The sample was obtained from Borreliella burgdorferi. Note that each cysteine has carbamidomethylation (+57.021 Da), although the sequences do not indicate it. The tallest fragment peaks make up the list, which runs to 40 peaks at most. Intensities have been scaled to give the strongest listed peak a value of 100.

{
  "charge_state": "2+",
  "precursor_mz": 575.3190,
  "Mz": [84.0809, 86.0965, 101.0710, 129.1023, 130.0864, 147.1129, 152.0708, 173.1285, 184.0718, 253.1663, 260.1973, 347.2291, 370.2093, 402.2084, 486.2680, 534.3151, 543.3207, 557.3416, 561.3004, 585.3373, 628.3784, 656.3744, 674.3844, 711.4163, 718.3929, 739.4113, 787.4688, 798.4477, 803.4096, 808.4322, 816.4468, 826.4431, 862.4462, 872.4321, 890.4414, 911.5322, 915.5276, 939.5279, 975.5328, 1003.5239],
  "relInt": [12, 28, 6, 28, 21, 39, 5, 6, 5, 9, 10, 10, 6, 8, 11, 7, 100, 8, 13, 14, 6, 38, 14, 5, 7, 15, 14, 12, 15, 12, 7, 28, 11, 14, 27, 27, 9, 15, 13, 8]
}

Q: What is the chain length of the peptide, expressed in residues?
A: Residues: 10.

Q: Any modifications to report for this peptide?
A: Yes, record oxidation on M7.

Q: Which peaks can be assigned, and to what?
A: 147.1129 [y1], 260.1973 [y2], 347.2291 [y3], 486.2680 [b4], 585.3373 [b5], 656.3744 [b6], 803.4096 [b7], 402.2084 [b7²⁺], 890.4414 [b8], 1003.5239 [b9], 129.1023 [y1-H2O], 130.0864 [y1-NH3], 816.4468 [y8-CH4SO], 253.1663 [b2-NH3], 739.4113 [b7-CH4SO], 826.4431 [b8-CH4SO], 872.4321 [b8-H2O], 939.5279 [b9-CH4SO], 557.3416 [a5], 628.3784 [a6], 862.4462 [a8], 975.5328 [a9], 543.3207 [p-CH4SO²⁺], 84.0809 [immonium K-NH3], 86.0965 [immonium L/I]

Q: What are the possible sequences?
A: LRSEVAM[+15.9949]SIK - 99%

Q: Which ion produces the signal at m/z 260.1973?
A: m/z 260.1973, ion y2, the last 2 residues (IK), charge 1+.

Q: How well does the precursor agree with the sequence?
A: Error in ppm: +1.0 (calculated m/z 575.3184).

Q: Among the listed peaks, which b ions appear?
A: b4, b5, b6, b7, b8 and b9.

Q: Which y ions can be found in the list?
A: y1, y2 and y3.